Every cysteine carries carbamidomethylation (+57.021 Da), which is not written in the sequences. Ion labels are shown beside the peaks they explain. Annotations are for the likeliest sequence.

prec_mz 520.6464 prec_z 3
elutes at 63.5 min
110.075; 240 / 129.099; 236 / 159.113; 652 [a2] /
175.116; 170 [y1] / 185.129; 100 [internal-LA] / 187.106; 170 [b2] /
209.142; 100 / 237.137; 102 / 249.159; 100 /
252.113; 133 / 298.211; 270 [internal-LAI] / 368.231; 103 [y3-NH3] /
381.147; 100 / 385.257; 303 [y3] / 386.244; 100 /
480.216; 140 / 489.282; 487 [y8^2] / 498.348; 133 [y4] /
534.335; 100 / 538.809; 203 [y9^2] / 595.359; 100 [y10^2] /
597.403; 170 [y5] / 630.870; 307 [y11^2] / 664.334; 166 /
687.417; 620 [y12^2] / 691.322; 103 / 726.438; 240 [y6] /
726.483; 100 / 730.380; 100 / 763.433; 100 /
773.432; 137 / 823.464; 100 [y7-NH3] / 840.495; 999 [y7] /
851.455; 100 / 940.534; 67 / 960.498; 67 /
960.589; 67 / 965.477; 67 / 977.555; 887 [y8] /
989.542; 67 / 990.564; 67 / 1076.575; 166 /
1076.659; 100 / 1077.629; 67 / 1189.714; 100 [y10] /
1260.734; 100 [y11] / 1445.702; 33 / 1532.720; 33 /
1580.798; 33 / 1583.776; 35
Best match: SVLAIVHNEVIPLR - 99%
Modified residues: none
Calculated mass: 1558.9195 Da
Intensity explained: 67%
Protein match: Myxovirus (influenza virus) resistance D (A0A8C1MP35)
Precursor neutral mass: 1558.917 Da
Order not shown by the fragments: S1-V2, P12-L13

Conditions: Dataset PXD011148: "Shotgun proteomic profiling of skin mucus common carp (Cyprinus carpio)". Organism of origin: Cyprinus carpio. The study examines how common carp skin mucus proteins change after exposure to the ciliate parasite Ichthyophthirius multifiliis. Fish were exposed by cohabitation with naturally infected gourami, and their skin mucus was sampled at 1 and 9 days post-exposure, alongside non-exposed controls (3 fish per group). Mucus solubilized in urea/thiourea/CHAPS lysis buffer, sonicated; 1D SDS-PAGE, silver staining, in-gel trypsin digestion; nano-LC on a 25 cm PepMap C18 column, TripleTOF 5600+ with IDA library runs and SWATH quantification. Digestion was done with trypsin. Spectra from TripleTOF 5600.